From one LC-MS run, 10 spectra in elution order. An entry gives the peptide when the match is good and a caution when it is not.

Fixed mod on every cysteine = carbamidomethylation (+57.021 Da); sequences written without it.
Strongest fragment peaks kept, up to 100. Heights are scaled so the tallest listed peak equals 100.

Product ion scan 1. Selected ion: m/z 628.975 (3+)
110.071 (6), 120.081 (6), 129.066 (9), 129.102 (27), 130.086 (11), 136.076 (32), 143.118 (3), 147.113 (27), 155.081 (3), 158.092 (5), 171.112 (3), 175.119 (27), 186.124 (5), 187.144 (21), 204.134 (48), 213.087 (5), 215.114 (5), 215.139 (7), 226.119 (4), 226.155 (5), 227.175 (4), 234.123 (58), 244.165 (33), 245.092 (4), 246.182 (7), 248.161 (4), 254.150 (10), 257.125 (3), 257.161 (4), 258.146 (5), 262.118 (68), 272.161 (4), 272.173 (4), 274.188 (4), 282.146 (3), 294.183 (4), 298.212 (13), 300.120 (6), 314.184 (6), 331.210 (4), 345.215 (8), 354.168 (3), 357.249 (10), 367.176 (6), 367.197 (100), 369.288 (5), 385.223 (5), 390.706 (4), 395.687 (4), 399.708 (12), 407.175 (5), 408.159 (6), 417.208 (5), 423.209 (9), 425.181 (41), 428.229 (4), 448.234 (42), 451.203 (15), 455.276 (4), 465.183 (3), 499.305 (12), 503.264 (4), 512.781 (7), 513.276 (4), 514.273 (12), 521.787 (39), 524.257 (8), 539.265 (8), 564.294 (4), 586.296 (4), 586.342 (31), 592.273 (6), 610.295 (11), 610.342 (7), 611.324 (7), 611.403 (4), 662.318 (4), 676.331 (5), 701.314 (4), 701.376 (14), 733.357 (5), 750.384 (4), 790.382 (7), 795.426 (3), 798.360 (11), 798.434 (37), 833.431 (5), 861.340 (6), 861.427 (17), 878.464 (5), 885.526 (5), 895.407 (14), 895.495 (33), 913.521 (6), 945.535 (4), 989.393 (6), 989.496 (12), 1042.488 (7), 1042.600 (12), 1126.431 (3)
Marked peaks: y1+ at 175.119, y2+ at 274.188, y3+ at 331.210, y5+ at 499.305, y6+ at 586.342, y8++ at 399.708, y9++ at 448.234, b2+ at 129.066, b4+ at 257.125, b6+ at 451.203, b10++ at 367.176, b11++ at 395.687, b15++ at 592.273, y2-NH3+ at 257.161, y3-NH3+ at 314.184, y4-NH3+ at 385.223, y8-H2O++ at 390.706, y10-H2O++ at 503.264, y11-NH3++ at 539.265, a3+ at 158.092, a6+ at 423.209, immonium H at 110.071
Putative peptide: GAGAGHPGAGGAQPPDSPAGVR with an M+1 precursor
Reliability: very likely
Modifications: none | Share of listed intensity explained: 19% | Protein's organism: Homo sapiens | Residues whose order the peaks leave open: G1-A2, G3-A4, G5-H6, P7-G10, A12-Q13, P18-A19

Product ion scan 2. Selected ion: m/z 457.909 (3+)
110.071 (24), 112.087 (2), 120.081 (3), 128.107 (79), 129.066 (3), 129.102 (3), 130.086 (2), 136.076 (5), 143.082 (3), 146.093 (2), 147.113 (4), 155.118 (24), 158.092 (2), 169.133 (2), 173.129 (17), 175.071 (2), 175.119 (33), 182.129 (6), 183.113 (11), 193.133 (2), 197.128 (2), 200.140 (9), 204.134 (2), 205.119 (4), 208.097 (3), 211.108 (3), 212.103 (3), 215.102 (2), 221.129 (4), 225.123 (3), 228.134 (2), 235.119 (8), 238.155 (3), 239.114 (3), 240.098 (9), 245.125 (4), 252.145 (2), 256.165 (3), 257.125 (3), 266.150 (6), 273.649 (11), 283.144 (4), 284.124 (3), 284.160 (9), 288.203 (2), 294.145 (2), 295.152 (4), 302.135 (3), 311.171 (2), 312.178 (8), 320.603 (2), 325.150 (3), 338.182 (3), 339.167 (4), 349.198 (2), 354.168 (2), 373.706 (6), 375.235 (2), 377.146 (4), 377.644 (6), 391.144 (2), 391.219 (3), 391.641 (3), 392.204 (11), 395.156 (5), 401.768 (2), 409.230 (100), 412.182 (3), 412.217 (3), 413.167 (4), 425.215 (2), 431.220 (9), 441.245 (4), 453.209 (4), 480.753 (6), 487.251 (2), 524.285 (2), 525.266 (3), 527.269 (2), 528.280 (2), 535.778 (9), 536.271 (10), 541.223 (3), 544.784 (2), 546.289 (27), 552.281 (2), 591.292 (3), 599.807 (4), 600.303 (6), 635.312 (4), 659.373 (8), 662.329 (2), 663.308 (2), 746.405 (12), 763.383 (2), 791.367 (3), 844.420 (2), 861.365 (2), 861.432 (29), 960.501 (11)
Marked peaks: y1+ at 175.119, y2+ at 312.178, y3+ at 409.230, y3++ at 205.119, y4+ at 546.289, y4++ at 273.649, y5+ at 659.373, y6+ at 746.405, y6++ at 373.706, y7+ at 861.432, y7++ at 431.220, y8+ at 960.501, y8++ at 480.753, y9++ at 544.784, b2+ at 284.160, b3+ at 412.217, y1-NH3+ at 158.092, y2-NH3+ at 295.152, y3-H2O+ at 391.219, y3-NH3+ at 392.204, y4-H2O+ at 528.280, y9-H2O++ at 535.778, y9-NH3++ at 536.271, y10-H2O++ at 599.807, y10-NH3++ at 600.303, b2-H2O+ at 266.150, a1+ at 128.107, a2+ at 256.165, int. QV-CO at 200.140, int. VD at 215.102, int. QV at 228.134, int. HP at 235.119, int. QQ at 257.125, int. VDS-H2O at 284.124, int. VDS at 302.135, int. SLH at 338.182, int. DSLH at 453.209, immonium H at 110.071, immonium R-NH3 at 112.087
Putative peptide: [Acetyl]-LQQVDSLHPHR
Reliability: near certain
Modifications: acetylation on the N-terminus | Share of listed intensity explained: 68% | Protein's organism: Homo sapiens | Residues whose order the peaks leave open: L1-Q2

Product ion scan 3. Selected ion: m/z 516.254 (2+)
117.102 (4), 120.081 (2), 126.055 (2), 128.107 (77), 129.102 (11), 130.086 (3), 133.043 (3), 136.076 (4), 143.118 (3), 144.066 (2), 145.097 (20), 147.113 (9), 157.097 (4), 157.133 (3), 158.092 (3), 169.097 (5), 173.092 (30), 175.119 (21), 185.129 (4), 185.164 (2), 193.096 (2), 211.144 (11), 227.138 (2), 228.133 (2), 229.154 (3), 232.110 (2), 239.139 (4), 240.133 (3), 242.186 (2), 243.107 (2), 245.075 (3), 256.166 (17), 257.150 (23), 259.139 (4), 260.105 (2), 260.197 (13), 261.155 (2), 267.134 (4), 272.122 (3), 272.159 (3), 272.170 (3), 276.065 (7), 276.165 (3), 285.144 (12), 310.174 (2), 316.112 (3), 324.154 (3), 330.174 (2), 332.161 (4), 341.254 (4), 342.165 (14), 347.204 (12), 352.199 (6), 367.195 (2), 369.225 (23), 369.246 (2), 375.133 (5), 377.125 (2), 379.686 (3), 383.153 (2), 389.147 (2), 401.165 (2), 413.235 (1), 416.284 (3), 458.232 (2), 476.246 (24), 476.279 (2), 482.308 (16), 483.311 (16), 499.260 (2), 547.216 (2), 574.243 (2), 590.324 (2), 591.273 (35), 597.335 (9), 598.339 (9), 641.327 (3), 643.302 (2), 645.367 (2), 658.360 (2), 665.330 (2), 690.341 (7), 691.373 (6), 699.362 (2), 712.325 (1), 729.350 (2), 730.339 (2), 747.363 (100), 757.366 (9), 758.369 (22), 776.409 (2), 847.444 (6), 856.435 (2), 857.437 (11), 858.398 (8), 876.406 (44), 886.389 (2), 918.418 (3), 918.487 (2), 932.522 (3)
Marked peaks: y1+ at 175.119, y2+ at 276.165, y3+ at 347.204, y4+ at 476.246, y5+ at 591.273, y6+ at 690.341, y7+ at 747.363, y8+ at 876.406, b2+ at 285.144, b3+ at 342.165, y1-NH3+ at 158.092, y2-NH3+ at 259.139, y3-NH3+ at 330.174, y4-H2O+ at 458.232, y5-NH3+ at 574.243, y7-H2O+ at 729.350, y7-NH3+ at 730.339, y8-H2O+ at 858.398, b2-H2O+ at 267.134, b3-H2O+ at 324.154, a1+ at 128.107, a2+ at 257.150, int. GV-CO at 129.102, int. AT-CO at 145.097, int. GV at 157.097, int. AT at 173.092, int. DE at 245.075, int. GVD at 272.122, int. DEA at 316.112, int. EGVD at 401.165
Putative peptide: [Acetyl]-LEGVDEATR
Reliability: near certain
Modifications: acetylation on the N-terminus | Share of listed intensity explained: 60% | Protein's organism: Homo sapiens | Residues whose order the peaks leave open: none

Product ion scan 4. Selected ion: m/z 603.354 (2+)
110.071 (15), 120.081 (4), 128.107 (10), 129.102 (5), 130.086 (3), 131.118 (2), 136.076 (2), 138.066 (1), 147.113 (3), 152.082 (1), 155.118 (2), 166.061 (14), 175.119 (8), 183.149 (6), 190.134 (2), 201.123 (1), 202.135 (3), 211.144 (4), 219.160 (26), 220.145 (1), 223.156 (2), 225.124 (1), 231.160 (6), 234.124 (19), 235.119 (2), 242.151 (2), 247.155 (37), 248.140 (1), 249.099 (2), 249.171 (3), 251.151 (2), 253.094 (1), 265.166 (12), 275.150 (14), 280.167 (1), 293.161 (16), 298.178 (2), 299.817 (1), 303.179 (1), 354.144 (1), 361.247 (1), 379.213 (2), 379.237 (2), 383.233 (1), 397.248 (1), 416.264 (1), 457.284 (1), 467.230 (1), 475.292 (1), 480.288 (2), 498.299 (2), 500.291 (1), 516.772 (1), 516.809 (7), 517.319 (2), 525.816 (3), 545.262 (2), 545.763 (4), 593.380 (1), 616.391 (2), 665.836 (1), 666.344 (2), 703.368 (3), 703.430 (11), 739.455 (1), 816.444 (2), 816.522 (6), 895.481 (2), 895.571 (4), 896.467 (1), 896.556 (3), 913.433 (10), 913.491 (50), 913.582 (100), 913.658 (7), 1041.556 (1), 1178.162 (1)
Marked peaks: y1+ at 175.119, y2+ at 303.179, y3+ at 416.264, y4+ at 517.319, y5+ at 616.391, y8++ at 457.284, y9++ at 525.816, b2+ at 293.161, y4-NH3+ at 500.291, y9-H2O++ at 516.809, b2-H2O+ at 275.150, a1+ at 128.107, a2+ at 265.166, immonium H at 110.071
Putative peptide: [Acetyl]-LHPISVTLQR
Reliability: near certain
Modifications: acetylation on the N-terminus | Share of listed intensity explained: 20% | Protein's organism: Homo sapiens | Residues whose order the peaks leave open: P3-S5

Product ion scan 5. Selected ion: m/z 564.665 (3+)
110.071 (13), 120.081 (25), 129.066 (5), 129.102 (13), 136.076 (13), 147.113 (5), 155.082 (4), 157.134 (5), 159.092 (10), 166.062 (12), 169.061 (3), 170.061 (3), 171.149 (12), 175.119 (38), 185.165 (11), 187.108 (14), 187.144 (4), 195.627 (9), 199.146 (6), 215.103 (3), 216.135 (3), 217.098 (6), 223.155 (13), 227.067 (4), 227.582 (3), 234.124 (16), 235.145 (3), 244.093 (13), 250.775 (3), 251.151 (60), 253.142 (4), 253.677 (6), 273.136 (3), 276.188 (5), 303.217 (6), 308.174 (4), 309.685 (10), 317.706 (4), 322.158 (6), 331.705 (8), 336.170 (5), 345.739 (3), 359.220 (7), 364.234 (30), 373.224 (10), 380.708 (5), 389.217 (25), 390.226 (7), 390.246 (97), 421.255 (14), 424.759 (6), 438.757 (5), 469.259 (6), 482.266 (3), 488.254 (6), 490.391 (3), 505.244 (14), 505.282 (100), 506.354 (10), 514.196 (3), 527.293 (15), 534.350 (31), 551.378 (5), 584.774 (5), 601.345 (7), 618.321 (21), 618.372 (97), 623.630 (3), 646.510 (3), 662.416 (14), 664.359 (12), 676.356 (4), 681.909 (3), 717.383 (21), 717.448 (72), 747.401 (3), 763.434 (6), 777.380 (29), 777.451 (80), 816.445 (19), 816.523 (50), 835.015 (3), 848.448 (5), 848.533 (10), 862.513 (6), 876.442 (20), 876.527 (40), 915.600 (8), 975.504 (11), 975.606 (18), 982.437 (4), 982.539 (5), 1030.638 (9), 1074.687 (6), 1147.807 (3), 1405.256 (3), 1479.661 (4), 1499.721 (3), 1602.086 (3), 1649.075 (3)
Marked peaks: y1+ at 175.119, y2+ at 303.217, y3+ at 390.246, y3++ at 195.627, y4+ at 505.282, y4++ at 253.142, y5+ at 618.372, y5++ at 309.685, y6++ at 359.220, b2+ at 251.151, b3+ at 364.234, b4+ at 421.255, b5+ at 534.350, b6++ at 331.705, b7++ at 389.217, b8++ at 438.757, y3-NH3+ at 373.224, y4-NH3+ at 488.254, y5-NH3+ at 601.345, b7-NH3++ at 380.708, a2+ at 223.155, int. HLG at 308.174, immonium H at 110.071
Putative peptide: LHLGLQDVVVLN[Deamidated]SKR
Reliability: near certain
Modifications: deamidation on N12 | Share of listed intensity explained: 42% | Protein's organism: Homo sapiens | Residues whose order the peaks leave open: L1-H2

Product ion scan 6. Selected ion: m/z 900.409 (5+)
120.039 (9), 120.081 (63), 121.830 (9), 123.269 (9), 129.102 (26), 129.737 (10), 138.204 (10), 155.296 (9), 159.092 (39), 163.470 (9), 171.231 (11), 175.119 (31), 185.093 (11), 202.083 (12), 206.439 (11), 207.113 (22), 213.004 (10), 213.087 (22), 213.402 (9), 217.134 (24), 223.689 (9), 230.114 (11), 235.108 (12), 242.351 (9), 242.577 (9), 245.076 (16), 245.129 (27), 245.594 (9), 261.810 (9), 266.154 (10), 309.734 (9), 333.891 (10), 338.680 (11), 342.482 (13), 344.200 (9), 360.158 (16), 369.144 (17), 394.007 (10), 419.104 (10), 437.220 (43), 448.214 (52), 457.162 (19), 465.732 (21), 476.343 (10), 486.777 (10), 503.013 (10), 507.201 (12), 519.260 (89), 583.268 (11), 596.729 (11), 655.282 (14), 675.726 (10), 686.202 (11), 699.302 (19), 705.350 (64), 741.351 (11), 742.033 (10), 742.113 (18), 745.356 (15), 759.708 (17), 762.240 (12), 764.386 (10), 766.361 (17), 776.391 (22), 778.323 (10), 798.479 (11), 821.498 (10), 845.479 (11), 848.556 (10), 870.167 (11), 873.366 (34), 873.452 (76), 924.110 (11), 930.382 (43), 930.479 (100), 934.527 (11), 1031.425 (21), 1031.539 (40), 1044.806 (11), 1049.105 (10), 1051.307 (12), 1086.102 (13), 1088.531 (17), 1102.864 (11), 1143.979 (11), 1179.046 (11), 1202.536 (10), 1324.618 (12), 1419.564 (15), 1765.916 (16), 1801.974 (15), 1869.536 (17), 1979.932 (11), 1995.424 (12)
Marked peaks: y1+ at 175.119, y4+ at 448.214, y5+ at 519.260, y6+ at 705.350, y8++ at 437.220, y9++ at 465.732, b2+ at 245.129, b3+ at 360.158, b13++ at 766.361, y14-H2O++ at 745.356, b20-H2O++ at 1179.046, a2+ at 217.134, int. PDED at 457.162, immonium F at 120.081, immonium W at 159.092
Putative peptide: FPDEDEILEKDEALEDEDNKKDDGISFSNQTGPAWAGSER with an M+1 precursor
Reliability: toss-up

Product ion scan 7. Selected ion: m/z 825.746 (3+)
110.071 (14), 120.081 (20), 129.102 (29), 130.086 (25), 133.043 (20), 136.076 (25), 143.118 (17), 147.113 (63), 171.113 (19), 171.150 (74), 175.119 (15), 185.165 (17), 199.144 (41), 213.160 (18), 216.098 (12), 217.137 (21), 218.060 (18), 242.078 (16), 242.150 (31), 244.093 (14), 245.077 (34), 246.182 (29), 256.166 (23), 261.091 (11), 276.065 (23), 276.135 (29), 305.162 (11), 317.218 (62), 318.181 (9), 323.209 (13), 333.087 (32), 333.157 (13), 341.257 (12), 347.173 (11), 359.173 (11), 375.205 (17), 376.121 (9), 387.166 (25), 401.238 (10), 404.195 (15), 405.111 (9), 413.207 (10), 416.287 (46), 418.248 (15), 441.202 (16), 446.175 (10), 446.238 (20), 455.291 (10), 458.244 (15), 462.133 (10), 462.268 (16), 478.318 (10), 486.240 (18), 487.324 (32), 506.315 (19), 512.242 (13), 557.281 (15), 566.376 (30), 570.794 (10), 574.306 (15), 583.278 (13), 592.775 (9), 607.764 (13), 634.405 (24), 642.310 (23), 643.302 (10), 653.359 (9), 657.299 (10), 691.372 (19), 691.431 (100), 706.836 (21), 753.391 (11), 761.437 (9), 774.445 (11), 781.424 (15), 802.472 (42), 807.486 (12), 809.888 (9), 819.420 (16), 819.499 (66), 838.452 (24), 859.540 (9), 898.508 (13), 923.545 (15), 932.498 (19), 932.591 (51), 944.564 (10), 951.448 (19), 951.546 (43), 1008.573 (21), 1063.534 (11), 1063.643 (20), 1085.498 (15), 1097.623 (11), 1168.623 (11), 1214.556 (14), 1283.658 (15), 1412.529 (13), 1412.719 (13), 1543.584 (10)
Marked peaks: y1+ at 147.113, y2+ at 246.182, y3+ at 317.218, y4+ at 416.287, y5+ at 487.324, b2+ at 199.144, b3+ at 256.166, y1-H2O+ at 129.102, y1-NH3+ at 130.086, a2+ at 171.150, int. AVA at 242.150, int. GFA at 276.135, int. FAV at 318.181, int. GCD at 333.087, int. QGF at 333.157, int. GFAV at 375.205, int. QGFA at 404.195, int. CDE at 405.111, int. LQGF at 446.238, int. GCDE at 462.133, immonium H at 110.071, immonium F at 120.081, immonium C(cam) at 133.043
Putative peptide: VVGIHMQGLGCDEM[Oxidation]LQGFAVAVK
Reliability: likely
Also possible: VVGIHM[Oxidation]QGLGCDEMLQGFAVAVK (long shot)
Localization is not certain.
Protein's organism: Homo sapiens

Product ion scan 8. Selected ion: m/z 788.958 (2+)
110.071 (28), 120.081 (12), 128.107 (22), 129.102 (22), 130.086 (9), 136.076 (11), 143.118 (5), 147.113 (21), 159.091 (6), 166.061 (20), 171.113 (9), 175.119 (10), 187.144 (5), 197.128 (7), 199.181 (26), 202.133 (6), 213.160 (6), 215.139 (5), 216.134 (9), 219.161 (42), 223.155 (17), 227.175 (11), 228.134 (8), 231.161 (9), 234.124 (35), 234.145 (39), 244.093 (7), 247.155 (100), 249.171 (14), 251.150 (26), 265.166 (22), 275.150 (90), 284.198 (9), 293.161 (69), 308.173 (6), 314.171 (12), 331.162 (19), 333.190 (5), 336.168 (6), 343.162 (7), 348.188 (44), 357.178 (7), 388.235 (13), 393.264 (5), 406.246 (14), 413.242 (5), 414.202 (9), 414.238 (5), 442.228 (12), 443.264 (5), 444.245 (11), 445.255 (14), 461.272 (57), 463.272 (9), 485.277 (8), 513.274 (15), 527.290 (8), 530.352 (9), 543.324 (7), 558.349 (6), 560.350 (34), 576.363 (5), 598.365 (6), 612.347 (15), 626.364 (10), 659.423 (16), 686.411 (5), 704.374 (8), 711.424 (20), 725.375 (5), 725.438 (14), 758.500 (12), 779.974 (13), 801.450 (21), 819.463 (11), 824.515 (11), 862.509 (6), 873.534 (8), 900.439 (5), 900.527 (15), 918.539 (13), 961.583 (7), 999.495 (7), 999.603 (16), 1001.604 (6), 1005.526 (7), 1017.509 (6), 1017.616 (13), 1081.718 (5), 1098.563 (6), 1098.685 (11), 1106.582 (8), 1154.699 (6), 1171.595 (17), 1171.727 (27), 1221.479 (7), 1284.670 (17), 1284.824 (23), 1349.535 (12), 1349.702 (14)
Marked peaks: y1+ at 147.113, y2+ at 234.145, y3+ at 348.188, y4+ at 461.272, b2+ at 293.161, b3+ at 406.246, y1-H2O+ at 129.102, y1-NH3+ at 130.086, y2-H2O+ at 216.134, y3-NH3+ at 331.162, y4-H2O+ at 443.264, y4-NH3+ at 444.245, b2-H2O+ at 275.150, b3-H2O+ at 388.235, b4-H2O+ at 445.255, a1+ at 128.107, a2+ at 265.166, int. LGL at 284.198, int. HLG at 308.173, int. DVV at 314.171, int. QDV at 343.162, int. LQD at 357.178, int. DVVV at 413.242, int. VLNS at 414.238, int. QDVV at 442.228, immonium H at 110.071
Putative peptide: [Acetyl]-LHLGLQDVVVLNSK
Reliability: near certain
Modifications: acetylation on the N-terminus | Share of listed intensity explained: 38% | Protein's organism: Homo sapiens | Residues whose order the peaks leave open: L1-H2, G4-V10

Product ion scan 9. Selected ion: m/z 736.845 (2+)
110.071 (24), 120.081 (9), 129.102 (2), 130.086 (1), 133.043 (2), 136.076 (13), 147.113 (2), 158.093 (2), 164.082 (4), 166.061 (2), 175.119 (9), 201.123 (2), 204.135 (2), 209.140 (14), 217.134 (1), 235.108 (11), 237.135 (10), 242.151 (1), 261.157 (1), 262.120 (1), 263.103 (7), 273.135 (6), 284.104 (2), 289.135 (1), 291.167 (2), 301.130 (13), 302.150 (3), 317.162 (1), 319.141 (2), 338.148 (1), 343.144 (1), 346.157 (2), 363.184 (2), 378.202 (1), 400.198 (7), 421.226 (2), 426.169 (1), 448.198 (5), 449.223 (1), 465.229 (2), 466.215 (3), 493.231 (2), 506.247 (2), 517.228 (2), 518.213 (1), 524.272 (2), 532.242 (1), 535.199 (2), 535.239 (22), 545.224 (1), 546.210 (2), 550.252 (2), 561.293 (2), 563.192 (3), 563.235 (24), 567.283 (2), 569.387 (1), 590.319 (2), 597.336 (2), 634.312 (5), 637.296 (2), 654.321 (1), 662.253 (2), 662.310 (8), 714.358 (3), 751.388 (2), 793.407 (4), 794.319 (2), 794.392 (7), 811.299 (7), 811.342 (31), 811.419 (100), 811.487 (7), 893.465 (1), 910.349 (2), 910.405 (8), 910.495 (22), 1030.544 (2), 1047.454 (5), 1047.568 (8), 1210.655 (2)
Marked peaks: y1+ at 175.119, y3+ at 363.184, y5+ at 567.283, y6+ at 714.358, y9++ at 524.272, b2+ at 263.103, b3+ at 426.169, b4+ at 563.235, b5+ at 662.310, y1-NH3+ at 158.093, y2-NH3+ at 289.135, y3-NH3+ at 346.157, y4-NH3+ at 493.231, y5-NH3+ at 550.252, b4-H2O+ at 545.224, b4-NH3+ at 546.210, a2+ at 235.108, int. GFG at 262.120, int. PFG at 302.150, int. FYH at 448.198, int. PFGF at 449.223, int. PFGFG at 506.247, immonium H at 110.071, immonium F at 120.081, immonium Y at 136.076
Putative peptide: N[Deamidated]FYHVPFGFGMR
Reliability: very likely
Modifications: deamidation on N1 | Share of listed intensity explained: 29% | Protein's organism: Homo sapiens | Residues whose order the peaks leave open: N1-F2, G8-F9, G10-M11

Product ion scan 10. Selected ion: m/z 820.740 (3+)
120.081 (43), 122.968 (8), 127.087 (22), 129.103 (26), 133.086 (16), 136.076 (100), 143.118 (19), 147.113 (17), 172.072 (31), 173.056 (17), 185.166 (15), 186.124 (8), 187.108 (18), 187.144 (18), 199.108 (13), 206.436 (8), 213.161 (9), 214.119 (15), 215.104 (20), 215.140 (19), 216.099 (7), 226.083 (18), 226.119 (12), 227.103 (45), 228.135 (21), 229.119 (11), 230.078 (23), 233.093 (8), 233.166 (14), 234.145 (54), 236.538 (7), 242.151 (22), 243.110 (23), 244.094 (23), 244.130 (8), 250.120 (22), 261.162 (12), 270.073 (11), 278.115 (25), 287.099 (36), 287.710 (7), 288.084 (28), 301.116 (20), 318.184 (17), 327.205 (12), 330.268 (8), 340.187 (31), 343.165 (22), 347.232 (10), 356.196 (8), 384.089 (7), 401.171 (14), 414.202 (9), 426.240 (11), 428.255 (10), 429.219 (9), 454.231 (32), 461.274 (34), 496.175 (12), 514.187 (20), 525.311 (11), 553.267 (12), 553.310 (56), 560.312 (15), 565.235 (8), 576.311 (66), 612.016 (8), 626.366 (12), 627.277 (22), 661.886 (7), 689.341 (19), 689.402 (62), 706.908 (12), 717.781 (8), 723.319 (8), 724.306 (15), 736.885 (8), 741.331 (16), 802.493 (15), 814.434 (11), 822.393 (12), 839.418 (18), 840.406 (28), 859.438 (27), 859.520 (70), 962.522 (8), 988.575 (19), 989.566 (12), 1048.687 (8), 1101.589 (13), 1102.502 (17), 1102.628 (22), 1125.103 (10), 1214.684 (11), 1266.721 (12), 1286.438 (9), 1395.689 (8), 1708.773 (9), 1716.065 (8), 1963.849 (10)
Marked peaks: y1+ at 147.113, y2+ at 234.145, y3+ at 347.232, y4+ at 461.274, b2+ at 172.072, b3+ at 287.099, y1-H2O+ at 129.103, b3-NH3+ at 270.073, immonium Y at 136.076
Putative peptide: NGDPELNVIQNYNEGIIDNLSK with an M+1 precursor
Reliability: toss-up
Also possible: N[Deamidated]GDPELNVIQNYNEGIIDNLSK (long shot)

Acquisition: Derived from Homo sapiens. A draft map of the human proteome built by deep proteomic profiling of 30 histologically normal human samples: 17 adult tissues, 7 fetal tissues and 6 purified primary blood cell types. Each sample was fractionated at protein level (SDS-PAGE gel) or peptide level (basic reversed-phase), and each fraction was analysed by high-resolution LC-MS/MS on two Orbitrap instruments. Experimental condition: clinical group: histologically normal; time: adult; material: adrenal gland; extract: SDS-PAGE gel protein fractionation; method: gel fractionation, LTQ Orbitrap Elite; fraction: 14. Enzyme: trypsin. The peptide ions were fragmented by HCD.